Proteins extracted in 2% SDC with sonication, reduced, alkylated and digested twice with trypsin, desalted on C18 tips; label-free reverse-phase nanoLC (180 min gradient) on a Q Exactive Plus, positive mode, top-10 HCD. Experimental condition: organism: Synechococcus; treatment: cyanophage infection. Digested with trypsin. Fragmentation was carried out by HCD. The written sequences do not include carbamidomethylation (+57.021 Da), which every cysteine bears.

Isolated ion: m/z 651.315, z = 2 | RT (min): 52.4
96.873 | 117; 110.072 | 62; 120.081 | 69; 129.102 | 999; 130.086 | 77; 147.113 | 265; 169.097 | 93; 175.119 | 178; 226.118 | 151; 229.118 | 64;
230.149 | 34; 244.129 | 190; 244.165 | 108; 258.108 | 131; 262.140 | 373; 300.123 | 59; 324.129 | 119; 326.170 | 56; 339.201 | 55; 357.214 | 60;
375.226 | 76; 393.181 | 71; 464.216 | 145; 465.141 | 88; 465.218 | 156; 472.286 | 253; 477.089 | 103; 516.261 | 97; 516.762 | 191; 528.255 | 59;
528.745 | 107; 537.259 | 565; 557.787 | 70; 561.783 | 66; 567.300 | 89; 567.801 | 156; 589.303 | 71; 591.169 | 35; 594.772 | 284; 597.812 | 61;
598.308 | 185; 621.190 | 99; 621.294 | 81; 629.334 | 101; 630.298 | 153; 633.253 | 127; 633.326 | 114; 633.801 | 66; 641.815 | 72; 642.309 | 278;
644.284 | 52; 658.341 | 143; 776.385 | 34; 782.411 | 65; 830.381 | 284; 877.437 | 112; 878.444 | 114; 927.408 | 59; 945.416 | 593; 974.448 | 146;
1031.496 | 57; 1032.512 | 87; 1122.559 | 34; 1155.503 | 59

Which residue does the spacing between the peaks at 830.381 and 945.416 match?
Gap of 115.035 observed, consistent with residue mass 115.027 for asparagine (N) with deamidation.

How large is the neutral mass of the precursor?
1300.615 Da, obtained as 2 × (m/z − 1.00728).

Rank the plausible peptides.
LDKN[Deamidated]GDGEPIDK [very high, 99%]

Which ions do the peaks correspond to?
y1-H2O 129.10, y9 945.42, y10^2 537.26, y2 262.14, y11^2 594.77, y8 830.38, precursor-H2O^2 642.31, y1 147.11, y2-H2O 244.13, y6 658.34, y10-NH3^2 528.75, y1-NH3 130.09, y3 375.23, b2 229.12, b3 357.21, y10-H2O^2 528.26, b9 927.41, int PID 326.17, b3-H2O 339.20, b6 644.28

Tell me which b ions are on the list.
b2, b3, b6 and b9.

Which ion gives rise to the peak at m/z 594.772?
m/z 594.772 is y11^2: the last 11 residues (DKNGDGEPIDK), charge 2+.